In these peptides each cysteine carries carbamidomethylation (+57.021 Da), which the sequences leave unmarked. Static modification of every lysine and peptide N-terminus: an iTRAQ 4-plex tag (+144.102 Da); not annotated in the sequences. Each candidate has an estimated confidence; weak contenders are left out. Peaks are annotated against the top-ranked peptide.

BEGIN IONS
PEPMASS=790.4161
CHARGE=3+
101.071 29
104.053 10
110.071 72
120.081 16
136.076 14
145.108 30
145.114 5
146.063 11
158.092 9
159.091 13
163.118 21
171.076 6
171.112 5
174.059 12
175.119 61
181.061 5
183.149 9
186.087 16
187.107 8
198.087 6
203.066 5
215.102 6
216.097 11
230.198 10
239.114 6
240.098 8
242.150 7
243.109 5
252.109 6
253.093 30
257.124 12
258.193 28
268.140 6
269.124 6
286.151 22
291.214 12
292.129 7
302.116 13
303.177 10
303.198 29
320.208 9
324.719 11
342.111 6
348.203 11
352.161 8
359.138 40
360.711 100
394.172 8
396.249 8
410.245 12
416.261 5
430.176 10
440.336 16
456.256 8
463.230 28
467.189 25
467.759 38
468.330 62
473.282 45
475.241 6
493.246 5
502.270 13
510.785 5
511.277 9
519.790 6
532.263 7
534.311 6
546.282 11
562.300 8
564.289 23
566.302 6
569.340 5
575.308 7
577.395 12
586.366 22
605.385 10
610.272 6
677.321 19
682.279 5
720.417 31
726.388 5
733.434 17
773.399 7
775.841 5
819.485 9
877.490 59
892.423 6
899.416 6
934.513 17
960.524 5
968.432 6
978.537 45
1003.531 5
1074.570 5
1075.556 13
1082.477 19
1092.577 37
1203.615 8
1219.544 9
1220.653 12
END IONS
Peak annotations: y_1 175.119 | y_2 303.177 | y_3 416.261 | y_4 473.282 | y_5 586.366 | y_6 733.434 | y_8 877.490 | y_9 978.537 | y_10 1092.577 | b_1 258.193 | b_3 468.330 | b_4 605.385 | b_4++ 303.198 | b_5 720.417 | b_5++ 360.711 | b_6 819.485 | b_6++ 410.245 | b_7 934.513 | b_7++ 467.759 | b_8++ 511.277 | b_9++ 575.308 | y_1-NH3 158.092 | y_2-NH3 286.151 | y_4-NH3 456.256 | y_5-NH3 569.340 | y_9-H2O 960.524 | y_10-H2O 1074.570 | y_10-NH3 1075.556 | y_11-NH3 1203.615 | b_8-H2O 1003.531 | b_8-H2O++ 502.270 | b_9-H2O++ 566.302 | a_1 230.198 | a_3 440.336 | a_4 577.395 | internal LG 171.112 | internal DV-CO 187.107 | internal SQ-H2O 198.087 | internal DS 203.066 | internal DV 215.102 | internal SQ 216.097 | internal LQ 242.150 | internal QN 243.109 | internal HD 253.093 | internal QQ 257.124 | internal SGF 292.129 | internal PIH 348.203 | internal HDV 352.161 | internal PIHD 463.230 | internal HDVD 467.189 | internal PIHDV 562.300 | internal PIHDVD 677.321 | imm Q 101.071 | imm H 110.071 | imm F 120.081 | cleaved tag 145.108
Best hit: LPIHDVDSQQNTSGFLGLQR
Conf.: 99%
Molecular formula: C100[13C]3H165N30[15N]O33
Monoisotopic mass: 2368.2257 Da
Explained intensity: 73%
Cleavages seen: 17 of 19
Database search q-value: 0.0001
Species: Mus musculus

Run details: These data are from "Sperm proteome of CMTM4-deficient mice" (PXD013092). Derived from Mus musculus. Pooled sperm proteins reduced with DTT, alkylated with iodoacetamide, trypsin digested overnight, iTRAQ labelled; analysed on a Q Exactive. Recorded for this sample: material: sperm; itraq mix: Cmtm4 knockout and wild type. Proteins were digested with trypsin. Instrument of acquisition: Q Exactive.